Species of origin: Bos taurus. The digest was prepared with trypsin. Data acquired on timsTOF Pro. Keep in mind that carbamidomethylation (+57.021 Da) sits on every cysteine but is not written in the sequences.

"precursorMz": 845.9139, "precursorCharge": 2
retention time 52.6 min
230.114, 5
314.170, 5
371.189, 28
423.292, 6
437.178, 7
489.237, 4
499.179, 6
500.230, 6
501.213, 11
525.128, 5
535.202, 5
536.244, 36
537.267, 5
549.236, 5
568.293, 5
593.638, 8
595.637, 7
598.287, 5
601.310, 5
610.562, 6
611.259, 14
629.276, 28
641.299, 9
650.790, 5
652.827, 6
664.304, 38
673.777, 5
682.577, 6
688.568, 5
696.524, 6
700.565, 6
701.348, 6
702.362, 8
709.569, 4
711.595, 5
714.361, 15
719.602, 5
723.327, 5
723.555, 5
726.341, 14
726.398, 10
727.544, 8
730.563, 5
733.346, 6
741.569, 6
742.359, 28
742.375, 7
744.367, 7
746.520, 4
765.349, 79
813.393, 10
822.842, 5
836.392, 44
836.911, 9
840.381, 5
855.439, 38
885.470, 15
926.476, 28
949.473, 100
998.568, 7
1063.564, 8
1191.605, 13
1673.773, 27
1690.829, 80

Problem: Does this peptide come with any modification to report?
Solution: Yes. Present: oxidation on M13.

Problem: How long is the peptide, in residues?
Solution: A total of 14 residues.

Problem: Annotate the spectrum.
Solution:
- 437.18: y3
- 536.24: y4
- 664.30: y5
- 765.35: y6
- 836.39: y7
- 949.47: y8
- 1191.61: y10
- 371.19: b3
- 500.23: b4
- 629.28: b5
- 742.36: b6
- 855.44: b7
- 926.48: b8
- 701.35: y6-64
- 885.47: y8-64
- 611.26: b5-18
- 714.36: a6
- 836.91: precursor-18^2
- 1690.83: precursor
- 501.21: EEEI internal

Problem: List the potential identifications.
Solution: LQEEEILATQVDM[Oxidation]R [very high, 99%]

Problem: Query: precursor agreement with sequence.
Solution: The theoretical m/z is 845.9195, which gives an error of -6.6 ppm.

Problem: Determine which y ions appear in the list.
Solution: y3, y4, y5, y6, y7, y8 and y10.